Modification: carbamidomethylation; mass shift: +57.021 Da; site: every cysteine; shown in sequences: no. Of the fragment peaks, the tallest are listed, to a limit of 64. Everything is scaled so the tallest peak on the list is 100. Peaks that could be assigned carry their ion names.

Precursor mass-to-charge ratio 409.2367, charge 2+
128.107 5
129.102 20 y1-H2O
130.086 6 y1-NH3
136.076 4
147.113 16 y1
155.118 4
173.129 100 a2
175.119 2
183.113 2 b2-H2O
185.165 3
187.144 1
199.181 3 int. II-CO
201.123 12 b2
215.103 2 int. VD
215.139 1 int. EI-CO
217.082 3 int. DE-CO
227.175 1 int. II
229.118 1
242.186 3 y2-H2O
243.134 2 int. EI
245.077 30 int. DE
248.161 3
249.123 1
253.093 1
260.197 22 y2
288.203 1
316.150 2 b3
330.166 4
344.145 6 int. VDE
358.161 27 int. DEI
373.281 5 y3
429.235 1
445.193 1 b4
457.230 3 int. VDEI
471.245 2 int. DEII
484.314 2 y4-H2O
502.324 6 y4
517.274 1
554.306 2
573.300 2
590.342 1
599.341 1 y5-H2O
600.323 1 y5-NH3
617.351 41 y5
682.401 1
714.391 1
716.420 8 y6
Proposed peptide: TVDEIIK, probability 99%
Mods: none | Elemental formula: C36H64N8O13 | Calculated mass: 816.4593 Da | Intensity explained: 89% | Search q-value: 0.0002 | From protein: Methyl-accepting chemotaxis protein (SMUL_2132, A0AA86AM73) | Protein positions: 343-349 | Protein's organism: Sulfurospirillum multivorans | Observed mass: 816.459 Da

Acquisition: The study's record names Sulfurospirillum multivorans and Sulfurospirillum cavolei NBRC 109482. Conditions of this sample: material: cells; extract: crude extract, short SDS gel cleanup. Proteins were subjected to digestion with trypsin. Fragmentation was carried out by HCD, with Orbitrap Fusion as the instrument.